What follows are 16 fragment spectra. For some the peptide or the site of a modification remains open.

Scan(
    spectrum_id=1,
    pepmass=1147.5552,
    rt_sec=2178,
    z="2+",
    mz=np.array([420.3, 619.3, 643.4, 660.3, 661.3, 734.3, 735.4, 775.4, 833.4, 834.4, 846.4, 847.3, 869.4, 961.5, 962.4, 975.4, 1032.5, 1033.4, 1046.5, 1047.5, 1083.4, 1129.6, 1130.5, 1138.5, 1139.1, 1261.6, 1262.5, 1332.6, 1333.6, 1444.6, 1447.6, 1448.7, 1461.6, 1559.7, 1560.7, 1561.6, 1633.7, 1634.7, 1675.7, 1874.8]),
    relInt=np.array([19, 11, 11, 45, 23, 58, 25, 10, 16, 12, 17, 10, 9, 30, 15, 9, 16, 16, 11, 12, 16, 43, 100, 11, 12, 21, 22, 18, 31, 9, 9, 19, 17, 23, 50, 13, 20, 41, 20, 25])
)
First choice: [+304.2071]-DAQDVQASQAEADQQQTR isolated at M+1
Confidence in the match: fair
Other contenders: [+304.2071]-DAQDVQASQ[+0.9840]AEADQQQTR [speculative]; [+304.2071]-DAQDVQ[+0.9840]ASQAEADQQQTR [speculative]
A deamidated peptide is hard to tell from a heavier isotope of the unmodified one.
Precursor neutral mass: 2293.096 Da (M+1 peak)
Interpreted peaks, assuming the first:
mz,ion
734.3,b4
660.3,y5
961.5,b6
735.4,b4 13C
661.3,y5 13C
1559.7,y14
1261.6,y11
1633.7,b13
420.3,b1
1332.6,y12
846.4,y7
833.4,b5
1032.5,b7
962.4,b6 13C
1046.5,y9
643.4,y5-NH3
619.3,b3
775.4,y6
847.3,y7 13C
1447.6,b11
975.4,y8

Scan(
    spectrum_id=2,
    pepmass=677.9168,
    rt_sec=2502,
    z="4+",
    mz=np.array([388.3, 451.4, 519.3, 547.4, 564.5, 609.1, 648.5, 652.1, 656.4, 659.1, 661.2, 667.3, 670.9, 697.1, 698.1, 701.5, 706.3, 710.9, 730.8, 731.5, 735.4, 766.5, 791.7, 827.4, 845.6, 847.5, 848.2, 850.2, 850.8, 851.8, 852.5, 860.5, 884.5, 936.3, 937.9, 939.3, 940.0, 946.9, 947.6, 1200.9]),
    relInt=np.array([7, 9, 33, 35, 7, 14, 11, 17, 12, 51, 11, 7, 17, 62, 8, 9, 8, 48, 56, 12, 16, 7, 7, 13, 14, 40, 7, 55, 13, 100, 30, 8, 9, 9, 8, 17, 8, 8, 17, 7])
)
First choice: [+304.2071]-VN[+0.9840]HVEK[+304.2071]PPK[+304.2071]VESK[+304.2071]
Confidence in the match: firm
Molecular formula: C98[13C]28H210N22[15N]8O33; Precursor error: +0.1 ppm; Precursor neutral mass: 2707.638 Da
Interpreted peaks:
mz,ion
697.1,y7(2+)
730.8,y11(3+)
659.1,b6(2+)
519.3,b2
609.1,y8(3+)
656.4,b3
648.5,y6(2+) or b9(3+)
451.4,y1
884.5,b5
667.3,y3
766.5,y4

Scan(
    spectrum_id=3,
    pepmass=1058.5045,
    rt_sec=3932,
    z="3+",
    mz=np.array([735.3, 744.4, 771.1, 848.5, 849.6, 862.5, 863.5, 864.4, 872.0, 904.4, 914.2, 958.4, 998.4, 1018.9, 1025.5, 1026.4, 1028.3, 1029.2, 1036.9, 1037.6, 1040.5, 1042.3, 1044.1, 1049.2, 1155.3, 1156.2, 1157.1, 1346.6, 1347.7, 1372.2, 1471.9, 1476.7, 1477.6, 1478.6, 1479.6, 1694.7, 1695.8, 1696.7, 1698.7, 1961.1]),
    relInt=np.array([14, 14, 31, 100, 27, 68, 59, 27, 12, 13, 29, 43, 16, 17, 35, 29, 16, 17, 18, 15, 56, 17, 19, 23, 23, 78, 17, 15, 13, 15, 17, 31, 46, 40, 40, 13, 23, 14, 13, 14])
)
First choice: [+304.2071]-MPETVPQEEMPGPPLNSESGEEAPTGR isolated at M+3
Confidence in the match: tentative
Other contenders: [+304.2071]-MPETVPQEEMPGPPLN[+0.9840]SESGEEAPTGR isolated at M+2 [speculative]
A deamidated peptide is hard to tell from a heavier isotope of the unmodified one.
Precursor neutral mass: 3172.492 Da (M+3 peak)
Interpreted peaks, assuming the first:
mz,ion
862.5,b5
1476.7,b10
771.1,y15(2+)
1155.3,y22(2+)
1042.3,y20(2+)
1346.6,y13
735.3,a4
1347.7,y13 13C
1694.7,y17

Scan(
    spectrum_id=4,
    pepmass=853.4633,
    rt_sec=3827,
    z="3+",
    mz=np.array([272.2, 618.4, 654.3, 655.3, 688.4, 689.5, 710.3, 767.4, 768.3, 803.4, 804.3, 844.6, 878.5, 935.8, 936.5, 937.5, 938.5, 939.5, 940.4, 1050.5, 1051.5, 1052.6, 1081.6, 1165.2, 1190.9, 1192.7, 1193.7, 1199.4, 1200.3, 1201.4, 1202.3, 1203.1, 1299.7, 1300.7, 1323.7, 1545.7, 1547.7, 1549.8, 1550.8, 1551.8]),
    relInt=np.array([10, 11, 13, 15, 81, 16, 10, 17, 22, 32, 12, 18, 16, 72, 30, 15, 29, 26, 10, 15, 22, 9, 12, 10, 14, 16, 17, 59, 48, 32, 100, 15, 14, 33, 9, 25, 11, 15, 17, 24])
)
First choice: [+304.2071]-SGFNLEELEK[+304.2071]N[+0.9840]NAQSIR
Confidence in the match: good
Molecular formula: C98[13C]14H182N26[15N]4O37; Precursor error: +1.9 ppm; Precursor neutral mass: 2557.368 Da
Interpreted peaks:
mz,ion
688.4,y6
935.8,b11(2+)
803.4,y7
1192.7,b16(2+)
878.5,b10(2+)
689.5,y6 13C
655.3,y14(3+)
1081.6,b7
804.3,y7 13C
618.4,y8(2+)
710.3,b4
1323.7,b9

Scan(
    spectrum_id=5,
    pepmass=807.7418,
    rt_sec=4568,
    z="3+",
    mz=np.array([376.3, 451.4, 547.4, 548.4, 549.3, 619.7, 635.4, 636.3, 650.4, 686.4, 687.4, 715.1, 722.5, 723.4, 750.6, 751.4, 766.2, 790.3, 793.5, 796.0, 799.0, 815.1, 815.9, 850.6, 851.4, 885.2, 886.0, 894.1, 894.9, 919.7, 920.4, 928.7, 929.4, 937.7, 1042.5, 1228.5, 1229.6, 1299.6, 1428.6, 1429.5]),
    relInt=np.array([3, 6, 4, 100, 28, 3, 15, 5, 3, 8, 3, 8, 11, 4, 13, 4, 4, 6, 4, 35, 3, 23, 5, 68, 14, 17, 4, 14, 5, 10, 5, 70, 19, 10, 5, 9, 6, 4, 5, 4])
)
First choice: no reliable match
Precursor neutral mass: 2420.204 Da

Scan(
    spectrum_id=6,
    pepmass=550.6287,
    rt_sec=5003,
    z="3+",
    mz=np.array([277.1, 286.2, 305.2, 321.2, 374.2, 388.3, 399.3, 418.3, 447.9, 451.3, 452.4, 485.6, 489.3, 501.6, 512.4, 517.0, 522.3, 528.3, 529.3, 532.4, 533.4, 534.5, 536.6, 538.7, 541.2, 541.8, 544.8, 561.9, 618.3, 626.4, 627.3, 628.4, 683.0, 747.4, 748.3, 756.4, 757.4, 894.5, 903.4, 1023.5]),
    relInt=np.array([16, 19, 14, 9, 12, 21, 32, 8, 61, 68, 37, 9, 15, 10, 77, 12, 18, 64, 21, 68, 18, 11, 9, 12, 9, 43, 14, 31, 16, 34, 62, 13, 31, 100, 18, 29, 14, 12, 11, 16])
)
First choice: [+304.2071]-IAEEFEVELE[-18.0106]R
Confidence in the match: good
Molecular formula: C68[13C]7H117N15[15N]2O24; Precursor error: +0.6 ppm; Precursor neutral mass: 1648.864 Da
Interpreted peaks:
mz,ion
747.4,b4
512.4,b6(2+)
528.3,y4
627.3,y5
447.9,b5(2+)
626.4,b8(2+)
399.3,y3
561.9,b7(2+)
683.0,b9(2+)
756.4,y6
529.3,y4 13C
286.2,y2
748.3,b4 13C
618.3,b3
1023.5,b6
489.3,b2
544.8,prec-H2O(3+)
305.2,y5-H2O(2+)
757.4,y6 13C
628.4,y5 13C
517.0,y8(2+)
894.5,b5
374.2,b4(2+)
903.4,y7
418.3,b1

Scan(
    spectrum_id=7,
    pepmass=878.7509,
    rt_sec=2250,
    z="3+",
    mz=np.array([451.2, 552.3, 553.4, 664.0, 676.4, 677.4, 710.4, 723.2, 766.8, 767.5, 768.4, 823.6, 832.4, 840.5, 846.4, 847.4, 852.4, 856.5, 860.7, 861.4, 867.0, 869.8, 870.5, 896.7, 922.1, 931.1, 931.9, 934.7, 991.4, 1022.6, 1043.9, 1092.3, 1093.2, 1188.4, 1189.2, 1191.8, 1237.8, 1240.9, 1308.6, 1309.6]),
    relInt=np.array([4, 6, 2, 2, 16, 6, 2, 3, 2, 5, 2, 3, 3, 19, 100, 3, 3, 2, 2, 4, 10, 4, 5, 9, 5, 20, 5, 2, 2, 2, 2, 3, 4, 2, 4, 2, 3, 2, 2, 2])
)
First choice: [+304.2071]-TESSPSEASQHSMQS[+79.9663]PQK[+304.2071]
Confidence in the match: firm
Molecular formula: C93[13C]14H175N26[15N]4O42PS; Precursor error: +0.7 ppm; Precursor neutral mass: 2633.231 Da
Interpreted peaks:
mz,ion
846.4,prec-H3PO4(3+)
931.1,b15-H3PO4(2+)
676.4,y3
896.7,b14(2+)
677.4,y3 13C
451.2,y1
1093.2,b8
1189.2,y7
723.2,b11(2+)
832.4,b13(2+)
1092.3,b17(2+)
1308.6,b10
1309.6,b10 13C

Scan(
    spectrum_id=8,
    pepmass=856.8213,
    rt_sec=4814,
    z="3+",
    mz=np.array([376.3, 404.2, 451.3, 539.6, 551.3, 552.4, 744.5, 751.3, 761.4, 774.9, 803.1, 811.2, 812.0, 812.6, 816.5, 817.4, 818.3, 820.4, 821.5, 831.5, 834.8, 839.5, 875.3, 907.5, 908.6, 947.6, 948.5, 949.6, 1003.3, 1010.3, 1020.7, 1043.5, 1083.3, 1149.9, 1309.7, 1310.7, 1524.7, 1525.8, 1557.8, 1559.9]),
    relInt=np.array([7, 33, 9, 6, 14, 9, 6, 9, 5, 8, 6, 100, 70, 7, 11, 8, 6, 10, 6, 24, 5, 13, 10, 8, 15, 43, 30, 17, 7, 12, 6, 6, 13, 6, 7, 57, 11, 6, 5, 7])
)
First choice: [+304.2071]-VFPPAMPPPATHLSPALAPVPR isolated at M+1
Confidence in the match: good
Molecular formula: C115[13C]7H192N28[15N]2O28S; Precursor neutral mass: 2567.442 Da (M+1 peak)
Interpreted peaks:
mz,ion
811.2,y16(2+)
947.6,b6
404.2,b1
948.5,b6 13C
551.3,b2
816.5,b5
820.4,y8
451.3,y4-NH3
907.5,y9
774.9,b12(2+)
1309.7,b10
376.3,a1
1020.7,y10
821.5,y8 13C

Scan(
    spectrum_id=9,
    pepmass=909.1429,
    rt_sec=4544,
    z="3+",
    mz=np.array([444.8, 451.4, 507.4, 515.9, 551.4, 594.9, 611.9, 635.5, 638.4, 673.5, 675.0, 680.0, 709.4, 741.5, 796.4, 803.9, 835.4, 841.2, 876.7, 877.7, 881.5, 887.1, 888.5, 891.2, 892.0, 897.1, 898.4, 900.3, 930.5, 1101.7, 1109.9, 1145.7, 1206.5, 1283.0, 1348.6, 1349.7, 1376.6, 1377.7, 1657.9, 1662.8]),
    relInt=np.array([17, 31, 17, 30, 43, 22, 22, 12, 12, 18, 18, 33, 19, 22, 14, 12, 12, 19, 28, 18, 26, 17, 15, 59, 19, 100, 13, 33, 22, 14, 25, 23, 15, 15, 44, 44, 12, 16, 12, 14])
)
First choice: [+304.2071]-INENIAAASSTPFSSPVNLSTSGR isolated at M+1
Confidence in the match: tentative
Precursor neutral mass: 2724.407 Da (M+1 peak)
Interpreted peaks:
mz,ion
1348.6,y13
1349.7,y13 13C
551.4,b8(2+)
515.9,b7(2+)
1109.9,b19(2+)
594.9,b9(2+)
930.5,y9
675.0,y13(2+)
507.4,y5
888.5,b5
1101.7,b8
898.4,b15(2+)
1376.6,b11
638.4,b10(2+)

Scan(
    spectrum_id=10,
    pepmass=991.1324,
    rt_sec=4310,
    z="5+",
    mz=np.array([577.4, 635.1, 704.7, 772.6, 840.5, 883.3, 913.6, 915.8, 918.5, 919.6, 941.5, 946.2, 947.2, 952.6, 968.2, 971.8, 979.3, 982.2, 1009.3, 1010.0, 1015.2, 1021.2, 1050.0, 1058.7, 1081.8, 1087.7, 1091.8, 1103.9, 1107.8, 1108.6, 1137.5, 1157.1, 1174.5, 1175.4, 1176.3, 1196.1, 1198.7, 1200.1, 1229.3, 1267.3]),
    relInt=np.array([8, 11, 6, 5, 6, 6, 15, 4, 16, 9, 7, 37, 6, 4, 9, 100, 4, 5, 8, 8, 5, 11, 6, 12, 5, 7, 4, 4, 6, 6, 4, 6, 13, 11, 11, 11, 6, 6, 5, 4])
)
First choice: [+304.2071]-WDK[+304.2071]DDFES[+79.9663]EEEDVK[+304.2071]STQPISSVGK[+304.2071]PASVIK[+304.2071]
Confidence in the match: tentative
Other contenders: [+304.2071]-WDK[+304.2071]DDFESEEEDVK[+304.2071]S[+79.9663]TQPISSVGK[+304.2071]PASVIK[+304.2071] [speculative]; [+304.2071]-WDK[+304.2071]DDFESEEEDVK[+304.2071]STQPIS[+79.9663]SVGK[+304.2071]PASVIK[+304.2071] [speculative]; [+304.2071]-WDK[+304.2071]DDFESEEEDVK[+304.2071]STQPISS[+79.9663]VGK[+304.2071]PASVIK[+304.2071] [speculative]
Positional isomers that this scan does not fully resolve.
Precursor neutral mass: 4950.626 Da
Interpreted peaks, assuming the first:
mz,ion
971.8,prec-H3PO4(5+)
918.5,y6
913.6,y18(3+)
1058.7,b12-H3PO4(2+) or b19-H3PO4(3+)
635.1,b5(2+)
1021.2,b18-H3PO4(3+) or b17(3+)
919.6,y6 13C
577.4,b4(2+)
1157.1,b13(2+)
1050.0,b11(2+)

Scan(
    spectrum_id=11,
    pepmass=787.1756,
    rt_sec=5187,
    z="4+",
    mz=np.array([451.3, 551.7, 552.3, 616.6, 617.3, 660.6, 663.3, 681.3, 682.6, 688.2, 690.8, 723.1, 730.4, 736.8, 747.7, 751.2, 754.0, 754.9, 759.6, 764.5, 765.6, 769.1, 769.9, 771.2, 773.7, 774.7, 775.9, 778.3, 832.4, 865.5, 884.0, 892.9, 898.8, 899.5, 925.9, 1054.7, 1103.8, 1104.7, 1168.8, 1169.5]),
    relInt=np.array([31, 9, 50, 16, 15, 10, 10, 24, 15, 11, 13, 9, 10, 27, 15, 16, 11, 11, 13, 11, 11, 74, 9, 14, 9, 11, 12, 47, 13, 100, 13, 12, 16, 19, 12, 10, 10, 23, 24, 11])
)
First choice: [+304.2071]-EDIAVNGEVEGK[+304.2071]EEVEQETK[+304.2071] isolated at M+1
Confidence in the match: good
Molecular formula: C116[13C]21H225N27[15N]6O49; Precursor neutral mass: 3144.673 Da (M+1 peak)
Interpreted peaks:
mz,ion
552.3,y2
451.3,y1
681.3,y3
1168.8,b16(2+)
832.4,b5
925.9,b12(2+)
892.9,y10(2+)
663.3,y3-H2O
1054.7,b14(2+)

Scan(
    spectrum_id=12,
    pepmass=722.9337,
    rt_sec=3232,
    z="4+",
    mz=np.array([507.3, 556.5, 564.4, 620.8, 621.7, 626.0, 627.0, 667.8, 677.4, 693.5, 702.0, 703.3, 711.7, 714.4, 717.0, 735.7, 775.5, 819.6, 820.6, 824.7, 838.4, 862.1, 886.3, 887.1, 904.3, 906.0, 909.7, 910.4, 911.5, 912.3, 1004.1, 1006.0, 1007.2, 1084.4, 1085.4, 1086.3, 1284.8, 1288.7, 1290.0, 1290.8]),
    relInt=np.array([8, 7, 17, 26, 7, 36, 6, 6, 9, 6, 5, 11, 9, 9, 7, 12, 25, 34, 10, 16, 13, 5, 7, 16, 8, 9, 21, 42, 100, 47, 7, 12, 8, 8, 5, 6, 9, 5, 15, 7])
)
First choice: [+304.2071]-AMLTPK[+304.2071]PAGGDEK[+304.2071]DIK[+304.2071] isolated at M+1
Confidence in the match: firm
Molecular formula: C104[13C]28H223N23[15N]8O36S; Precursor neutral mass: 2887.706 Da (M+1 peak)
Interpreted peaks:
mz,ion
626.0,b6(2+)
819.6,y10(2+)
775.5,b14(3+)
564.4,y2
824.7,b11(2+)
838.4,y15(3+)
735.7,y8(2+)
507.3,b2
1084.4,y12(2+)
556.5,y4(2+)
693.5,a4

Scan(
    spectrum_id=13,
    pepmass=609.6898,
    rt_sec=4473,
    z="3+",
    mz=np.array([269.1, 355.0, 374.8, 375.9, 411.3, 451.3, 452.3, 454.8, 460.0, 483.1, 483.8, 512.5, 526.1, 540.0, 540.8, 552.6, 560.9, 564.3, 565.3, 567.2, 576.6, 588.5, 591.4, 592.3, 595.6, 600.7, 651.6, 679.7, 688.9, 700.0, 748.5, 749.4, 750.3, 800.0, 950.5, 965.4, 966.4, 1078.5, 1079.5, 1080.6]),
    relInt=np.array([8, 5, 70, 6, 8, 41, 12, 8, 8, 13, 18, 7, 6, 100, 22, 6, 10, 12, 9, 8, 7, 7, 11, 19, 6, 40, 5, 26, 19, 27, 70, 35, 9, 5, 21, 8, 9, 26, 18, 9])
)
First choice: [+304.2071]-MMQGGVGIPSIK[+304.2071] isolated at M+1
Confidence in the match: firm
Molecular formula: C68[13C]14H142N16[15N]4O21S2; Precursor neutral mass: 1826.048 Da (M+1 peak)
Interpreted peaks:
mz,ion
540.0,b8(2+)
374.8,y4(2+)
748.5,y4
451.3,y1
749.4,y4 13C
1078.5,b8
688.9,b11(2+)
1079.5,b8 13C
483.1,b7(2+)
452.3,y1 13C
564.3,y2
965.4,b7
460.0,y6(2+)
567.2,b2
454.8,b6(2+)
588.5,b9(2+)
651.6,y3

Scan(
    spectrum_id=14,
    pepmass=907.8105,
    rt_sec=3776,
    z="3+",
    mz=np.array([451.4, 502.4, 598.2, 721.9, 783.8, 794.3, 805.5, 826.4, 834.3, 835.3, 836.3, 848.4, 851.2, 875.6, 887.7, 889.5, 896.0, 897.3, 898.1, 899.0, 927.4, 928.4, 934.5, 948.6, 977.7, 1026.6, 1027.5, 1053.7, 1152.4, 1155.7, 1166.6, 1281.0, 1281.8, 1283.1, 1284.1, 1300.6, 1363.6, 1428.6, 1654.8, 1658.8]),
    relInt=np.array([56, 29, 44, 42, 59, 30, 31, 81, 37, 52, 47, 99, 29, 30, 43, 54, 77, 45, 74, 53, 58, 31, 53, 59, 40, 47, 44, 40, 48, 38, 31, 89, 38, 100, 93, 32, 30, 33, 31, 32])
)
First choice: [+304.2071]-ASQMIVSYDEHEVNNTFK[+304.2071] isolated at M+1
Confidence in the match: good
Molecular formula: C107[13C]14H188N26[15N]4O38S; Precursor neutral mass: 2720.410 Da (M+1 peak)
Interpreted peaks:
mz,ion
848.4,b12(2+)
783.8,b11(2+)
927.4,y5
451.4,y1
934.5,b6
835.3,b5
1026.6,y6
897.3,b13(2+)
598.2,y2
1155.7,y7
1428.6,b10
928.4,y5 13C
502.4,b7-H2O(2+)

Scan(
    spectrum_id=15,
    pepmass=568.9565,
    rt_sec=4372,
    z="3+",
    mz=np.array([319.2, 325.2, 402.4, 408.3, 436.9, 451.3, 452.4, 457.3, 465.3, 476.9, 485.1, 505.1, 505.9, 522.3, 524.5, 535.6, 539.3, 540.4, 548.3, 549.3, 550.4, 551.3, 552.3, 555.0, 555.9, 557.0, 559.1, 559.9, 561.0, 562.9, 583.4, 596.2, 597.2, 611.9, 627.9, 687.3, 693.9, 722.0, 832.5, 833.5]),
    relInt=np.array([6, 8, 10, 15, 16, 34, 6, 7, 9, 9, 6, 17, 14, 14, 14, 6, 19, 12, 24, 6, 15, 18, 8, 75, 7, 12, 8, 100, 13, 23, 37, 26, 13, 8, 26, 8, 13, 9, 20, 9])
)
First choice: [+304.2071]-VSLAGAC[+45.9877]GVGGYGSR isolated at M+1
Confidence in the match: good
Molecular formula: C65[13C]7H119N19[15N]2O22S2; Precursor neutral mass: 1703.848 Da (M+1 peak)
Interpreted peaks:
mz,ion
555.0,b9(2+)
583.4,b10(2+)
451.3,y9(2+)
596.2,y6
562.9,prec-H2O(3+)
539.3,y5
505.1,b8(2+)
522.3,y5-NH3
597.2,y6 13C
465.3,y4-NH3
722.0,b13(2+)
476.9,b7(2+)
611.9,b11(2+)
319.2,y3

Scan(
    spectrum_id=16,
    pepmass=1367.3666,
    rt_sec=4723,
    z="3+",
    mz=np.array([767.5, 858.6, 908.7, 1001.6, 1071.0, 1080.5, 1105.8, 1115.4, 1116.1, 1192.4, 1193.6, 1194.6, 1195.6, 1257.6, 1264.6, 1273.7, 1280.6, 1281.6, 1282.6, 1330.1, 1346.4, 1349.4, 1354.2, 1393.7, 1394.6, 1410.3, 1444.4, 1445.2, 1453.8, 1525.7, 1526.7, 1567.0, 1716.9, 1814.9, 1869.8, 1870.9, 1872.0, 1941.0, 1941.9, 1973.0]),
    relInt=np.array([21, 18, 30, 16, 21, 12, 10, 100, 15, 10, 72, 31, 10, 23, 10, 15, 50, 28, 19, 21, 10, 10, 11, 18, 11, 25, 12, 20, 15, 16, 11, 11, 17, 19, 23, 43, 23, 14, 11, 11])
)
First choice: [+304.2071]-GISEDSHLESLQDVGQ[+0.9840]SAAPTFMISPETVTGTGK[+304.2071] isolated at M+1
Confidence in the match: speculative
Other contenders: [+304.2071]-GISEDSHLESLQDVGQSAAPTFMISPETVTGTGK[+304.2071] isolated at M+2 [speculative]; [+304.2071]-GISEDSHLESLQ[+0.9840]DVGQSAAPTFMISPETVTGTGK[+304.2071] isolated at M+1 [speculative]
A deamidated peptide is hard to tell from a heavier isotope of the unmodified one.
Precursor neutral mass: 4099.078 Da (M+1 peak)
Interpreted peaks, assuming the first:
mz,ion
1115.4,b19(2+)
1193.6,y9
1280.6,y10
1194.6,y9 13C
1281.6,y10 13C
1410.3,b24(2+)
1869.8,y33(2+) or y15
767.5,y5
1071.0,b18-H2O(2+)
1445.2,b25-NH3(2+) or b25-H2O(2+)
1814.9,b14
858.6,b13(2+)
1393.7,y11
1453.8,b25(2+)
1941.0,y16
1080.5,b18(2+)
1567.0,b27(2+)
1394.6,y11 13C
1941.9,y16 13C
1192.4,y21(2+)

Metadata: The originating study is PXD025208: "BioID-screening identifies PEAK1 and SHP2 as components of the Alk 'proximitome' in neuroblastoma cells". The sample was taken from Homo sapiens. Sample details: strain: neuroblastoma cell line expressing inducible ALK-BirA*; material: cells; extract: streptavidin pull-down of biotinylated proteins. Digestion of the proteins employed trypsin. Fragment spectra were generated by CID and measured on Orbitrap Fusion Lumos. Fragment masses are of low resolution, good to about 0.5 m/z.